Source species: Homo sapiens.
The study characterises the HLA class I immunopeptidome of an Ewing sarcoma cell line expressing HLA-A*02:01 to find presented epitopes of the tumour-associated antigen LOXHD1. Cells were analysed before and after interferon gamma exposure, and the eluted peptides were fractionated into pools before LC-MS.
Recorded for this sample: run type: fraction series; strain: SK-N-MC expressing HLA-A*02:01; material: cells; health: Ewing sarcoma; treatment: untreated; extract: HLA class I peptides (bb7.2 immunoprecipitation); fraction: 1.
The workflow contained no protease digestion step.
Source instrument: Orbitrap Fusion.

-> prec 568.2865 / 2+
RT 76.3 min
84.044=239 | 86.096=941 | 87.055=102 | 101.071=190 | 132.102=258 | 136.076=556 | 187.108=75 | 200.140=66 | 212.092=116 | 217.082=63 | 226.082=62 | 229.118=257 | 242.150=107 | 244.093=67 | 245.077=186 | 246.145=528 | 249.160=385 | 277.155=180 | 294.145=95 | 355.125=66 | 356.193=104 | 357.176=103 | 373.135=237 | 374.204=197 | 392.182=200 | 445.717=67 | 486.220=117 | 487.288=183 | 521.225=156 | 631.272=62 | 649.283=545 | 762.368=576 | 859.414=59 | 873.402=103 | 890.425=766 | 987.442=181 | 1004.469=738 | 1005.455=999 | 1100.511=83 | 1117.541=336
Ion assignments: 84.044: imm E-H2O; 86.096: imm L/I; 87.055: imm N; 101.071: imm Q; 132.102: y1; 136.076: imm Y; 217.082: internal-DE-CO; 229.118: y2-NH3; 242.150: internal-QL; 245.077: internal-DE; 246.145: y2; 249.160: a2; 277.155: b2; 355.125: internal-DEQ-H2O; 356.193: y3-H2O; 357.176: y3-NH3; 373.135: internal-DEQ; 374.204: y3; 392.182: b3; 486.220: internal-LDEQ; 487.288: y4; 521.225: b4; 631.272: b5-H2O; 649.283: b5; 762.368: b6; 859.414: y7; 873.402: b7-NH3; 890.425: b7; 987.442: b8-NH3; 1004.469: b8
Rank 1: YLDEQLQNL, confident
Modifications: none; Monoisotopic mass: 1134.5557 Da; Precursor error: +2.4 ppm; Intensity explained: 81%; Source protein: Serine/threonine-protein kinase Nek11 (NEK11, Q8NG66); Residues: 286-294; Measured neutral mass: 1134.558 Da; Order not shown by the fragments: Y1-L2